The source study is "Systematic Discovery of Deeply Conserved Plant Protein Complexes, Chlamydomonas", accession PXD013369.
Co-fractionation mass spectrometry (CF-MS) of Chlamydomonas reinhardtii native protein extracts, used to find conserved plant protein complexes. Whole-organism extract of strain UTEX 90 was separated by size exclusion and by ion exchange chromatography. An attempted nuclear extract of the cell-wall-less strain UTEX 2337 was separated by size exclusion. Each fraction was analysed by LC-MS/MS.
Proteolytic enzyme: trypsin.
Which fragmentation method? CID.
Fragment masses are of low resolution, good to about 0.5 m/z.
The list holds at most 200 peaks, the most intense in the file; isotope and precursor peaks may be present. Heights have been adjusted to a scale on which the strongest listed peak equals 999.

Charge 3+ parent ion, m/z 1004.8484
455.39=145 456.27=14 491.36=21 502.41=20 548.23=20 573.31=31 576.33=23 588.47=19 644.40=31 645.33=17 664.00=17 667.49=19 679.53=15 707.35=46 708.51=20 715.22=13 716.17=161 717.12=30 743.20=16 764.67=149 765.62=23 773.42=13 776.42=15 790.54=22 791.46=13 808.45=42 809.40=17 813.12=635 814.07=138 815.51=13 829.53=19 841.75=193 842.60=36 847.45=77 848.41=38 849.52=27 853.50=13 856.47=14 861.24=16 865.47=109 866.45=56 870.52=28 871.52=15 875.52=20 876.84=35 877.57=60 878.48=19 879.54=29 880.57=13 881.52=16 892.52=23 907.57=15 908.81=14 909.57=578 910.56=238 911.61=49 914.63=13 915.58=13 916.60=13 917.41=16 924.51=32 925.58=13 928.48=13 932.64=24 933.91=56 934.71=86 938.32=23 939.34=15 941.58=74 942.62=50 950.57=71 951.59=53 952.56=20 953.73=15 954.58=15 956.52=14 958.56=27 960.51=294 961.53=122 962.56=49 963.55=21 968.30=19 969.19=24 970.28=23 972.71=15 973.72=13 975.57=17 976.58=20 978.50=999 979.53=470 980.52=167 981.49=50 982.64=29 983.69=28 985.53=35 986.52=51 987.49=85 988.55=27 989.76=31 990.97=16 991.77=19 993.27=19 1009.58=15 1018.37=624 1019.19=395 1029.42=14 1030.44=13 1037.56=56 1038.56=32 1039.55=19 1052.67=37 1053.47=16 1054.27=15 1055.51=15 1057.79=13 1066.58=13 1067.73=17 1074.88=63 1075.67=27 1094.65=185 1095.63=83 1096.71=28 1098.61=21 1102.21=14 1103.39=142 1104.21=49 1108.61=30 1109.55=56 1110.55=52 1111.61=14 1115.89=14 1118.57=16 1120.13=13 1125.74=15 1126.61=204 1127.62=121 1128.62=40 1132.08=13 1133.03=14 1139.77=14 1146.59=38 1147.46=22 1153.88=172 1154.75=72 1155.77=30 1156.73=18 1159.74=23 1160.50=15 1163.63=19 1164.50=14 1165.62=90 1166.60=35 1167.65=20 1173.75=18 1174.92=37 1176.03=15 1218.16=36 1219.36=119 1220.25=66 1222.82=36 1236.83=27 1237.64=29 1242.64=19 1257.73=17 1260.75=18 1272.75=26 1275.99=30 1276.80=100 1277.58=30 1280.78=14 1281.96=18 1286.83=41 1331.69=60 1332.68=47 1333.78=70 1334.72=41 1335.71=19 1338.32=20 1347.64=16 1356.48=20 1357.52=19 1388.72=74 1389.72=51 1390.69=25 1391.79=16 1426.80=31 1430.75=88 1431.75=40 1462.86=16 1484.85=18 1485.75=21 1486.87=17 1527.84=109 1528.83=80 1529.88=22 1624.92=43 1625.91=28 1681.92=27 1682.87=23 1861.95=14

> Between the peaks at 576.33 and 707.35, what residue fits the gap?
Delta = 131.02; match: methionine (M) (residue mass 131.04).

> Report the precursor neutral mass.
The calculation (m/z − 1.00728) × 3 returns 3011.523 Da.

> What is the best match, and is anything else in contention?
  AVEYLMTGIPANAGPPPPAAGGAPPAAAQAQR - 99%

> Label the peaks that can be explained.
{"978.50": "b9", "813.12": "y18(2+)", "1018.37": "y23(2+)", "909.57": "y9", "979.53": "b9 isotope", "910.56": "y9 isotope", "841.75": "y19(2+)", "1094.65": "y12", "1153.88": "y26(2+)", "980.52": "y10", "716.17": "y16(2+)", "764.67": "y17(2+)", "455.39": "y9(2+)", "1103.39": "y25(2+)", "1219.36": "y27(2+)", "865.47": "b8", "1527.84": "y17", "1165.62": "y13", "1430.75": "y16", "1095.63": "y12 isotope", "1528.83": "y17 isotope", "847.45": "b8-18", "1388.72": "b14", "1333.78": "y15", "1331.69": "b13", "1037.56": "y11", "866.45": "b8 isotope", "1389.72": "b14 isotope", "981.49": "y10 isotope", "1332.68": "b13 isotope", "707.35": "b6", "1624.92": "y18", "808.45": "b7", "1334.72": "y15 isotope", "1431.75": "y16 isotope", "848.41": "b8-18 isotope", "1146.59": "b11", "1166.60": "y13 isotope", "1038.56": "y11 isotope", "924.51": "b19(2+)", "573.31": "y5", "644.40": "y6", "1625.91": "y18 isotope", "1681.92": "y19", "892.52": "y9-17", "576.33": "b5", "1682.87": "y19 isotope", "1147.46": "b11 isotope", "1485.75": "b15", "502.41": "y4", "708.51": "b6 isotope", "809.40": "b7 isotope", "645.33": "y6 isotope", "1486.87": "b15 isotope"}

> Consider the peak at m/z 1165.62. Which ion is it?
The annotation at m/z 1165.62 is y13, which stands for the last 13 residues (AGGAPPAAAQAQR), charge 1+.

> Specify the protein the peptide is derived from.
Ubiquitin receptor RAD23 (CHLRE_08g366400v5, A0A2K3DGX6), residues 187 to 218.

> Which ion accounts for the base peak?
The peak at m/z 978.50 is the ion b9, which here means the first 9 residues (AVEYLMTGI), charge 1+.

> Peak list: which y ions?
y4, y5, y6, y9, y10, y11, y12, y13, y15, y16, y17, y18, y19, y23, y25, y26 and y27.